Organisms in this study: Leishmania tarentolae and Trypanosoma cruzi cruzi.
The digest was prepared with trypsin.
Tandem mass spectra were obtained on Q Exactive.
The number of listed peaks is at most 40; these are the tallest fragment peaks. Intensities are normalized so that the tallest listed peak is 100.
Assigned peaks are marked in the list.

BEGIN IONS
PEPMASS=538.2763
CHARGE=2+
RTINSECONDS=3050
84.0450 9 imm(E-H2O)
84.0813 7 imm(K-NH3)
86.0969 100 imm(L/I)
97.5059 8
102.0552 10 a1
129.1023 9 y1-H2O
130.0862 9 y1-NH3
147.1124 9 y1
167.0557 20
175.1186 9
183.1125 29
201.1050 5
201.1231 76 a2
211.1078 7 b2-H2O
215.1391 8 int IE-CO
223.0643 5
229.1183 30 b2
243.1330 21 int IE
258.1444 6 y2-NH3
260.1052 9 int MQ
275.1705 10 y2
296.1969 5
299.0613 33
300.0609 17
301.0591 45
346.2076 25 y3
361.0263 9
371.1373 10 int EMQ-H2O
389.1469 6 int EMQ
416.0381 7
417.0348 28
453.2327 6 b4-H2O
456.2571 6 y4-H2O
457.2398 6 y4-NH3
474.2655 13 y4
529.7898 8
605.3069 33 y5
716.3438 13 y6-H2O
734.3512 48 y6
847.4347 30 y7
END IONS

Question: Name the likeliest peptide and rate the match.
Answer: EVIEMQAQK
Assignment confidence: near certain, 99%

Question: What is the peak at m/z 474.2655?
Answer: The ion at m/z 474.2655 is y4, corresponding to the last 4 residues (QAQK), charge 1+.

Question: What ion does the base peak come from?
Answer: Ion: imm(L/I). m/z: 86.0969. Corresponds to the immonium ion of leucine or isoleucine.

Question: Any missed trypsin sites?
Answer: Zero.